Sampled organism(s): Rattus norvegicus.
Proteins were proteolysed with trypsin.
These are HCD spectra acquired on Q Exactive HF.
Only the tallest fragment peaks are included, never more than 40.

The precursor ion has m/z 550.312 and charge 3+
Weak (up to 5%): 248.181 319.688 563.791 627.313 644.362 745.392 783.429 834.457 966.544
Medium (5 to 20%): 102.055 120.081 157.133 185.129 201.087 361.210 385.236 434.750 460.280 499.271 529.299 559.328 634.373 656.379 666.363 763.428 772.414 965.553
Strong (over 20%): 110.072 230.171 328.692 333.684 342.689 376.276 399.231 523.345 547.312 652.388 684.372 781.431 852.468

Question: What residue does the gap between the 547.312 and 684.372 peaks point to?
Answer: The match is histidine (H): gap 137.060, residue mass 137.059.

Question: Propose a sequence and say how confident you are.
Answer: [+229.1629]-MVSHLAEEFK[+229.1629]
Confidence: near certain

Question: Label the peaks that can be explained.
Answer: y1 +K[+229.1629] = 376.276, y2 +F = 523.345, y3 +E = 652.388, y4 +E = 781.431, y5 +A = 852.468, y6 +L = 965.553, b1 +[+229.1629]-M = 361.210, b2 +V = 460.280, b3 +S = 547.312, b4 +H = 684.372, b4++ = 342.689, b5++ +L = 399.231, b6++ +A = 434.750, b7++ +E = 499.271, b8++ +E = 563.791, y3-H2O = 634.373, y5-H2O = 834.457, b3-H2O = 529.299, b4-H2O = 666.363, b4-H2O++ = 333.684, a4 = 656.379, LA-CO internal = 157.133, LA internal = 185.129, AE internal = 201.087, Imm-E = 102.055, Imm-H = 110.072, Imm-F = 120.081, whole tag = 230.171

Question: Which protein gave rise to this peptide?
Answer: Heat shock-related 70 kDa protein 2 (Hspa2, P14659), residues 240 to 249.

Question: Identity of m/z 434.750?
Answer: The identity of the m/z 434.750 peak is b6++: the first 6 residues (MVSHLA), charge 2+.

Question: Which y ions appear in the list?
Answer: y1, y2, y3, y4, y5 and y6.